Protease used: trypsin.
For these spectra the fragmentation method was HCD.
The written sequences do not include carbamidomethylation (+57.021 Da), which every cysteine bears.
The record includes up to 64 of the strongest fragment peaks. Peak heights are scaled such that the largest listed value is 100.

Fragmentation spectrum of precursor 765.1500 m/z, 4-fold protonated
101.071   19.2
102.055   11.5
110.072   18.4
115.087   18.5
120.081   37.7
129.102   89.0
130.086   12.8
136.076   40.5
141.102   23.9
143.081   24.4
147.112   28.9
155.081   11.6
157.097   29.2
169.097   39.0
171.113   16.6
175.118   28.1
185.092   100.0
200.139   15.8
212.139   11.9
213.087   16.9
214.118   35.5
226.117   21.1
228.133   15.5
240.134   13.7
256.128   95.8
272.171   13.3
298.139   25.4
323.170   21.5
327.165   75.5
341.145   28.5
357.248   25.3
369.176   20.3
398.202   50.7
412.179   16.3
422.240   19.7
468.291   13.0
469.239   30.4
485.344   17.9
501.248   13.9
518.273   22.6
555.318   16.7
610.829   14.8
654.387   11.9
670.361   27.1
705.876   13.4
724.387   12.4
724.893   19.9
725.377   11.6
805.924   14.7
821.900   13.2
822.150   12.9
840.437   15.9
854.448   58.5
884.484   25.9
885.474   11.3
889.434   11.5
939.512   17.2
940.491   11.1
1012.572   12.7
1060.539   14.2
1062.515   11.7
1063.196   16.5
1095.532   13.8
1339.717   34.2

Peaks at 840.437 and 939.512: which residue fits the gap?
The step is 99.075; valine (V) has residue mass 99.068 and matches it.

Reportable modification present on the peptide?
No, none.

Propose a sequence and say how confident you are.
NKFQPPQVPDQAPAEAPTEKTEVSPVPR, probability 99%

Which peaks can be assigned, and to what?
y16++	854.448
immonium F	120.081
y12	1339.717
internal PDQ	341.145
y1	175.118
y12++	670.361
y8	884.484
internal PAE	298.139
b4	518.273
internal QPP	323.170
b2-NH3	226.117
internal APAE	369.176
internal PPQV	422.240
immonium Q	101.071
b8	939.512
y5	555.318
internal PDQA	412.179
b7	840.437
y15++	805.924
b4-NH3	501.248
internal APA	240.134
y13++	705.876
y2	272.171
y4	468.291
y9	1012.572
y6	654.387
b20+++	725.377
immonium E	102.055

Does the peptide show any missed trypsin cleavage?
2, located after K2 and K20.

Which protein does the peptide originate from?
Ribosomal RNA-processing protein 8 (RRP8, O43159), residues 200 to 227.

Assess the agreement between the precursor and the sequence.
Calculation gives m/z 765.1465, hence an error of +4.6 ppm.

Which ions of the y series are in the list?
y1, y2, y4, y5, y6, y8, y9, y12, y13, y15 and y16.